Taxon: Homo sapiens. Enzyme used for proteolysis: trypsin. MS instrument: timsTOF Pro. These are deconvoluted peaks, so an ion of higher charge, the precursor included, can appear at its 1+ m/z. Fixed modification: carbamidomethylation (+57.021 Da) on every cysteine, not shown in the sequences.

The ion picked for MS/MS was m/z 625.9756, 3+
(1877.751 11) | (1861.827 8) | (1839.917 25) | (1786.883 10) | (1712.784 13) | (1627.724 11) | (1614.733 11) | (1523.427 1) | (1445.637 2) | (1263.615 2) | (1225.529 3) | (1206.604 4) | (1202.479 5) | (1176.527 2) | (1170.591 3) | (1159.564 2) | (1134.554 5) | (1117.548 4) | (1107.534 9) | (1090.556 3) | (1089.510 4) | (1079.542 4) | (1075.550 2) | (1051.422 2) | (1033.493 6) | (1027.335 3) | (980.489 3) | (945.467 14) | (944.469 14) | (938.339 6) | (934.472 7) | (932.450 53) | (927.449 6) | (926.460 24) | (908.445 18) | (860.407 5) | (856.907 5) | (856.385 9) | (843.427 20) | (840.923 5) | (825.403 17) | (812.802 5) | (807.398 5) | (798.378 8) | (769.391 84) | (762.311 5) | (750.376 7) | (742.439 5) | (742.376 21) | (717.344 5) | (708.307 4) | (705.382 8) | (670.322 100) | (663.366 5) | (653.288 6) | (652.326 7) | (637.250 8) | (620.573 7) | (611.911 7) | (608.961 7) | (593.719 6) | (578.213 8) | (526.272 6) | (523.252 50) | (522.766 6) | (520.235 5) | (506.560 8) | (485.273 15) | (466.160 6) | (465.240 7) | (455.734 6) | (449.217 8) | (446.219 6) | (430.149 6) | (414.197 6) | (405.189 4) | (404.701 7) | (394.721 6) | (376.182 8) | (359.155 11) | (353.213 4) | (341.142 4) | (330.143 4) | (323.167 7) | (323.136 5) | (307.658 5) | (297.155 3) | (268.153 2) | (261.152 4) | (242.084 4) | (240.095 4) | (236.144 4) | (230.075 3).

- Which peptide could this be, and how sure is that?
  * KIQDEQTTYVFFDNK	confident, 99%

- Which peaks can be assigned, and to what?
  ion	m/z
y2+	261.152
b5++	307.658
b3-NH3+	353.213
y3-NH3+	359.155
y3+	376.182
b4+	485.273
y4+	523.252
y5-NH3+	653.288
y5+	670.322
b6+	742.376
y6+	769.391
b7-H2O+	825.403
b7+	843.427
b14-NH3++	856.907
b8-H2O+	926.460
b8-NH3+	927.449
y7+	932.450
b8+	944.469
b8+ isotope	945.467
y8+	1033.493
a9+	1079.542
b9-H2O+	1089.510
b9+	1107.534
y9+	1134.554
b10+	1206.604
b14-NH3+	1712.784

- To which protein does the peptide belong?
  Junctional adhesion molecule C (JAM3, Q9BX67), residues 69 to 83.

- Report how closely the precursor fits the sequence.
  The m/z calculates to 625.9756, so the error is 0.0 ppm.

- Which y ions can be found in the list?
  y2, y3, y4, y5, y6, y7, y8 and y9.

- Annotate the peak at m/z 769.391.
  The signal at m/z 769.391 is annotated y6+: the last 6 residues (VFFDNK), charge 1+.